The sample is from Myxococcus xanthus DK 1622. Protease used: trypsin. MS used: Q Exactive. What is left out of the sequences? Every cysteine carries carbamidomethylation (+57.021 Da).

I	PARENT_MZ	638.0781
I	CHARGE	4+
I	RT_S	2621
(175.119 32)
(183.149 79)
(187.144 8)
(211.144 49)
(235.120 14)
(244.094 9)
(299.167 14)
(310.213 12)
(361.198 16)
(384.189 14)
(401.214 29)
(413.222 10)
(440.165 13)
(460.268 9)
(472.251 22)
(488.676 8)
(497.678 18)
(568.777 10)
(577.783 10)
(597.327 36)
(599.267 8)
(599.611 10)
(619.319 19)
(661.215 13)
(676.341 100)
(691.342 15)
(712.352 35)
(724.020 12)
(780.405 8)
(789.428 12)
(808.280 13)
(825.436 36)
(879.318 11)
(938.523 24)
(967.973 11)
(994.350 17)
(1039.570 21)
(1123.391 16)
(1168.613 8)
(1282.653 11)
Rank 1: PLVAPHHDDATLNETLLDHVWR
Confidence: confident
Elemental formula: C114H173N33O34 | Monoisotopic mass: 2548.2823 Da | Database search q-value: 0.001 | From protein: Oxidoredutase membrane subunit, NrfD family (MXAN_6080, Q1CZF8) | Residues: 17-38
Interpreted peaks: y1+ (175.119) | a2+ (183.149) | b2+ (211.144) | PH internal (235.120) | NE internal (244.094) | y4++ (299.167) | b3+ (310.213) | y2+ (361.198) | y6++ (413.222) | y3+ (460.268) | b11-H2O++ (568.777) | b11++ (577.783) | y4+ (597.327) | b13++ (691.342) | y5+ (712.352) | y6+ (825.436) | y7+ (938.523) | y16++ (967.973) | y8+ (1039.570) | y9+ (1168.613) | y10+ (1282.653)